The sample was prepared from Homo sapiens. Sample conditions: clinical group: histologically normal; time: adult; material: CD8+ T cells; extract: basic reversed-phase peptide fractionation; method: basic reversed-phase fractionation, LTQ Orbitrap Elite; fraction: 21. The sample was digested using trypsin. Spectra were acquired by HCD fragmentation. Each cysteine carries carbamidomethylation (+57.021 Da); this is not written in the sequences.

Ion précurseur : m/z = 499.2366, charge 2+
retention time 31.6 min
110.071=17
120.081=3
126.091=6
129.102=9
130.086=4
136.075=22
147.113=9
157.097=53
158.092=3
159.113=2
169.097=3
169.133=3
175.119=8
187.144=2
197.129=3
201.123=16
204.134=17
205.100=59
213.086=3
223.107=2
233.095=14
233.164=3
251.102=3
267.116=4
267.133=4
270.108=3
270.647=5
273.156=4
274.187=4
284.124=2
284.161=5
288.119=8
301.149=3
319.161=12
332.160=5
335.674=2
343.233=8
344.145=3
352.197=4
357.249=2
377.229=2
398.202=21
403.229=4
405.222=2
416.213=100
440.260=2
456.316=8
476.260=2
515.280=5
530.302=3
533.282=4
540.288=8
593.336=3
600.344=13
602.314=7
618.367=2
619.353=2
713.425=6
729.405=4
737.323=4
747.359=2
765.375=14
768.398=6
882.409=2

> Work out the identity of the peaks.
129.102 is y1-H2O, 130.086 is y1-NH3, 136.075 is imm Y, 147.113 is y1, 169.133 is int VP-CO, 197.129 is int VP, 204.134 is y2, 205.100 is a2, 213.086 is int PN(deam), 223.107 is int YS-CO, 233.095 is b2, 251.102 is int YS, 270.108 is int PN(deam)G, 284.161 is int SVP, 301.149 is y3-H2O, 319.161 is y3, 398.202 is y4-H2O, 416.213 is y4, 515.280 is y5, 602.314 is y6, 747.359 is y7-H2O, 765.375 is y7

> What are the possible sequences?
1) TMYSVPN(deam)GK, almost certain

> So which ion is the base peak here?
Ion: y4. m/z: 416.213. Corresponds to the last 4 residues (PNGK), charge 1+.